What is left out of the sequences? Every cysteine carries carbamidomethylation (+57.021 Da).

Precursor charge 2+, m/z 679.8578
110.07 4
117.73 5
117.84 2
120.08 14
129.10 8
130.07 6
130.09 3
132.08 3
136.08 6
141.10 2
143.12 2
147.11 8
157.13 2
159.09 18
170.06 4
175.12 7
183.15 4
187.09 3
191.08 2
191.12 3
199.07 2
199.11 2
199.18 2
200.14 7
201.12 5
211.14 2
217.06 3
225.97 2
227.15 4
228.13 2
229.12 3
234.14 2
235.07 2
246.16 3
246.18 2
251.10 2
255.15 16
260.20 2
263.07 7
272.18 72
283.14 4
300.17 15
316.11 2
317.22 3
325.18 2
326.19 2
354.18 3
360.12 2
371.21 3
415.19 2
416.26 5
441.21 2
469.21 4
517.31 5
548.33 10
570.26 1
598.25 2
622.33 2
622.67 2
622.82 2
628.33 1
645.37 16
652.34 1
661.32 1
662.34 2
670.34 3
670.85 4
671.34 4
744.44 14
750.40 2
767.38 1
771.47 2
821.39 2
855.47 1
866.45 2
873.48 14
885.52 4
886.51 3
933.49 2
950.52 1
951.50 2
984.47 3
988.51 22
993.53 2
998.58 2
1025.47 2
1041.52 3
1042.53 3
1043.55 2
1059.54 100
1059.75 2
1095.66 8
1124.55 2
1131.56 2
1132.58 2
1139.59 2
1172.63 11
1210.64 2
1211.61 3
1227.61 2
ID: WIADEVQTGLAR (99%)
Monoisotopic mass: 1357.6990 Da | Cleavages seen: 10 of 11 | Measured neutral mass: 1357.701 Da | Order not shown by the fragments: G9-L10
Fragment assignments:
W immonium	159.09
y1	175.12
int(EV-CO)	201.12
int(VQ)	228.13
int(EV)	229.12
y2	246.16
a2	272.18
b2	300.17
int(ADE)	316.11
b3	371.21
y4	416.26
y5	517.31
y6-NH3	628.33
y6	645.37
parent-H2O++	670.85
parent-NH3++	671.34
y7	744.44
y8-H2O	855.47
y8	873.48
y9	988.51
y10-H2O	1041.52
y10-NH3	1042.53
y10	1059.54
y11	1172.63

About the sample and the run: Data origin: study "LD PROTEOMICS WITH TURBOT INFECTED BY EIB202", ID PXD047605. Species of origin: Scophthalmus maximus. Experimental condition: material: liver lipid droplets; time: 48 hours post-injection; treatment: PBS injection (control). The proteins were cleaved with trypsin. Precursors were fragmented using HCD; instrument: Q Exactive HF.